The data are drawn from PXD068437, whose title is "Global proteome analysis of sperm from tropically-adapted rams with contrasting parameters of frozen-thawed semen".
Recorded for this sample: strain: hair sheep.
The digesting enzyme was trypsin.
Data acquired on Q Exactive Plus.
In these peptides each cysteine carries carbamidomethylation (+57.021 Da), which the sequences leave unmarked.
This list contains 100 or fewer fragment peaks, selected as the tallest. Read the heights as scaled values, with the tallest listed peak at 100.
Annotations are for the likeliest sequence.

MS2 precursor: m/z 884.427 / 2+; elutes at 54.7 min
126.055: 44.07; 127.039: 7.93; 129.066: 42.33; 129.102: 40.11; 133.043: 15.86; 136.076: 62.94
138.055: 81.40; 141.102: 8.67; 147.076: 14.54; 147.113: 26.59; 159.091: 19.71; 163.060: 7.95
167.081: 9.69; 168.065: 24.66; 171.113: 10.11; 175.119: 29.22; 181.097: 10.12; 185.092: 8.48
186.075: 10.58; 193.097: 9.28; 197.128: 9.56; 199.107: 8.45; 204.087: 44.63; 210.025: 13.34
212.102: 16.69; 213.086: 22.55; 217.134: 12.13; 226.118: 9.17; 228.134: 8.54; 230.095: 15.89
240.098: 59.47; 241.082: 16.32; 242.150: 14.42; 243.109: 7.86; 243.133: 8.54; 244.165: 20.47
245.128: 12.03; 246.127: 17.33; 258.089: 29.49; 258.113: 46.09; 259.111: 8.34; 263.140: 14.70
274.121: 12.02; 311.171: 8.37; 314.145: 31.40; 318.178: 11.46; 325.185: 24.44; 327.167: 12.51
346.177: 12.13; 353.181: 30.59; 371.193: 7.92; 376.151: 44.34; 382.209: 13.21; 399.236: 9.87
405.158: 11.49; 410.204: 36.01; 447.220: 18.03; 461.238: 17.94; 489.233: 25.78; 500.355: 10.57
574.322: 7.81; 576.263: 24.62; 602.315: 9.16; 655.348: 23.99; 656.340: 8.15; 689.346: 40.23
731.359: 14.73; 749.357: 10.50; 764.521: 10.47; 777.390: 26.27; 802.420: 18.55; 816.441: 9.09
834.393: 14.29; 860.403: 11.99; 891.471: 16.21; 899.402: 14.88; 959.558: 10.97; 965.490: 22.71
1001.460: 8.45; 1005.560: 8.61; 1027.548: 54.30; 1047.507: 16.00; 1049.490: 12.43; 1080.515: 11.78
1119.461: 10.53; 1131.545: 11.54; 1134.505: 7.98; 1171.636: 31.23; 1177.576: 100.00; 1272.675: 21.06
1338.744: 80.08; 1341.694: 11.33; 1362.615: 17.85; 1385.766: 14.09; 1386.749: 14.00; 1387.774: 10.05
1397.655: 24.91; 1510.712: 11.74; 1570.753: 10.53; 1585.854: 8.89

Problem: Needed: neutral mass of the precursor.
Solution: The neutral mass is 1766.839 Da, from (m/z − 1.00728) × 2.

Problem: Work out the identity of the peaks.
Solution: 1177.576 [y10], 136.076 [imm. Y], 240.098 [b2-H2O], 376.151 [YPD internal], 689.346 [y6], 129.102 [y1-H2O], 410.204 [b4-H2O], 353.181 [b3-H2O], 147.113 [y1], 489.233 [PDYI internal], 1397.655 [y12], 576.263 [y5], 965.490 [y8], 447.220 [y4], 241.082 [b2-NH3], 731.359 [PDYILE internal], 1080.515 [y9], 318.178 [y3], 602.315 [PDYIL internal], 371.193 [b3]

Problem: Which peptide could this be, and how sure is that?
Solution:
1. EQIGYPDYILEEGNK (prob. 0.99)

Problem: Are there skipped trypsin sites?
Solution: No missed cleavages.

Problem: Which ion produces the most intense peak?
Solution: m/z 1177.576 is due to y10, that is, the last 10 residues (PDYILEEGNK), charge 1+.

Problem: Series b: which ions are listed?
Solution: b3.